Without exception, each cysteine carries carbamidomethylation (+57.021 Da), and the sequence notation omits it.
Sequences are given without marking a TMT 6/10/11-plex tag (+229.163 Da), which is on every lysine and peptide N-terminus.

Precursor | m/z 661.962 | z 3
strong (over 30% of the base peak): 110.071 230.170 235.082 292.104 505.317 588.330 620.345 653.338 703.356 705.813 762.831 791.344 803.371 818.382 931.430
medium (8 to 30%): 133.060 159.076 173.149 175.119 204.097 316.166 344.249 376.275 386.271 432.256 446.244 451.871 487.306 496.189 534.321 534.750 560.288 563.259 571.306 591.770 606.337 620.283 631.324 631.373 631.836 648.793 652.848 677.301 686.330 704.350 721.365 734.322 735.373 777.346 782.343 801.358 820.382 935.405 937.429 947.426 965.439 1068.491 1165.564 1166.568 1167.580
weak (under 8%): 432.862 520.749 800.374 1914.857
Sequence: TDNAGDQHGGGGGGGGGAGAAGG (prob. 99%)
Modifications: only the fixed ones
Chemical formula: C73[13C]4H119N28[15N]O33
Share of listed intensity explained: 41%
Taxon: Homo sapiens
Neutral mass: 1982.864 Da
Order not shown by the fragments: T1-D2, G5-D6, A18-A20
Ions assigned:
* 791.344 = b17 2+
* 803.371 = b6
* 230.170 = tag ion
* 705.813 = b14 2+
* 110.071 = imm(H)
* 931.430 = b7
* 762.831 = b16 2+
* 677.301 = b13 2+
* 734.322 = b15 2+
* 648.793 = b12 2+
* 446.244 = b2
* 563.259 = b9 2+
* 591.770 = b10 2+
* 1068.491 = b8
* 560.288 = b3
* 133.060 = y2
* 620.283 = b11 2+
* 534.750 = b8 2+
* 782.343 = b17-H2O 2+
* 204.097 = y3
* 631.324 = b4

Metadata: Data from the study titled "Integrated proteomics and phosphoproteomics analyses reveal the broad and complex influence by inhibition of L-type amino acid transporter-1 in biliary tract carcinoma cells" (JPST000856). The sample analysed here came from Homo sapiens. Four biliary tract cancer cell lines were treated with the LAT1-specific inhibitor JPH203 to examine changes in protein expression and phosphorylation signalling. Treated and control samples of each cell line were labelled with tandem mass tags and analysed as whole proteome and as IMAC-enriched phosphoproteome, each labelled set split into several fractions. Enzymatic digestion was performed using trypsin. What were the spectra measured on? Q Exactive.